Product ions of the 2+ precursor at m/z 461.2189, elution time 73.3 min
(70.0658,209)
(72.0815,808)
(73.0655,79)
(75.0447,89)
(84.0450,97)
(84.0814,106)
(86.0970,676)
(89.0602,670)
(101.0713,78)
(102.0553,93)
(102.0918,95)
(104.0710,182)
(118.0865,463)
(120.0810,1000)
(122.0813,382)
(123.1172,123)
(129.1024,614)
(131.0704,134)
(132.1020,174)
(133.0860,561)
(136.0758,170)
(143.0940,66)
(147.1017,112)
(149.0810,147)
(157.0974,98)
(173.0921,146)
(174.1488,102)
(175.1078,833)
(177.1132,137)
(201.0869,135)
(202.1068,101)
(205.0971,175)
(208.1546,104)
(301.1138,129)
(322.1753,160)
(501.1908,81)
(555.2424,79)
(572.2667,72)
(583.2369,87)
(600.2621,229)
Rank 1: AEGENVFGV - high, 99%
Modifications: none
Monoisotopic mass: 920.4240 Da
Error: -0.8 ppm
Matched intensity: 47%
Cleavages seen: 5 of 8
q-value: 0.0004
Species: Homo sapiens
Fragment ions:
118.0865  y1
175.1078  y2
322.1753  y3
201.0869  b2
501.1908  b5
600.2621  b6
157.0974  y2-H2O
583.2369  b6-NH3
173.0921  a2
572.2667  a6
205.0971  int FG
301.1138  int GEN
72.0815  Imm-V
84.0450  Imm-E-H2O
102.0553  Imm-E
120.0810  Imm-F

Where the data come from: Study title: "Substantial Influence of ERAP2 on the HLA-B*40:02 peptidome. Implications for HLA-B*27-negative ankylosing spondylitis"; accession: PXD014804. Organism of origin: Homo sapiens. Experimental condition: strain: HMy2.C1R transfected with HLA-B*40:02; material: B lymphoblastoid cells; extract: HLA class I-bound peptides (W6/32 immunoaffinity, acid elution). Prep note: protease digestion skipped. These are HCD spectra acquired on Q Exactive.